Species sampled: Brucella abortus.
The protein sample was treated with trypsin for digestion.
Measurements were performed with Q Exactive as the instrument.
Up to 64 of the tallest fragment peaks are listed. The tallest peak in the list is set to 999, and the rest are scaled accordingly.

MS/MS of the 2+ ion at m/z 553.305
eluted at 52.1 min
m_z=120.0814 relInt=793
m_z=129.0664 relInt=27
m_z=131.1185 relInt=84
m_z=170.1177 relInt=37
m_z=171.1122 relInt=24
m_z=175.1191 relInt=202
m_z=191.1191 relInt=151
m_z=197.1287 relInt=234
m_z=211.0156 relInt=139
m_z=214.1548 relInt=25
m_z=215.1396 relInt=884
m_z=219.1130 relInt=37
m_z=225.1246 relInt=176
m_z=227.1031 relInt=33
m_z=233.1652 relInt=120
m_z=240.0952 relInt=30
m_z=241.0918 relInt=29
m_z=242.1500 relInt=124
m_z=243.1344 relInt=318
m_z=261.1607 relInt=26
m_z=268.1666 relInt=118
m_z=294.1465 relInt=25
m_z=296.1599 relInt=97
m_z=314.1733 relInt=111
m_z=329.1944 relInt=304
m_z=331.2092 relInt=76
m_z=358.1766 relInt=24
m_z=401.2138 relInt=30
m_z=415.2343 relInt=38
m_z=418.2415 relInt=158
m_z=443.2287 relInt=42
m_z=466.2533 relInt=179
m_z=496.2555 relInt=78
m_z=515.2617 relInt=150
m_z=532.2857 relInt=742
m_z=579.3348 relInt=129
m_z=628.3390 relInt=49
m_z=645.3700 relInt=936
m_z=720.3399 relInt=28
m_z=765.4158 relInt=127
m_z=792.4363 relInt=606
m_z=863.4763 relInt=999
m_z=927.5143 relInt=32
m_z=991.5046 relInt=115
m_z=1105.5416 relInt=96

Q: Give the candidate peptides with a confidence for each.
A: ELAFLNSGVR, 99%

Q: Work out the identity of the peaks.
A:
mz,ion
120.0814,immonium F
175.1191,y1
191.1191,int AF-CO
215.1396,a2
219.1130,int AF
225.1246,b2-H2O
233.1652,int FL-CO
243.1344,b2
261.1607,int FL
296.1599,b3-H2O
314.1733,b3
331.2092,y3
401.2138,y4-NH3
418.2415,y4
443.2287,b4-H2O
515.2617,y5-NH3
532.2857,y5
628.3390,y6-NH3
645.3700,y6
792.4363,y7
863.4763,y8
Probably mixed in: IQIEAGGPEWLHPGR [z=3] - b2 242.1500, y3 329.1944, y4 466.2533, y5 579.3348, y6 765.4158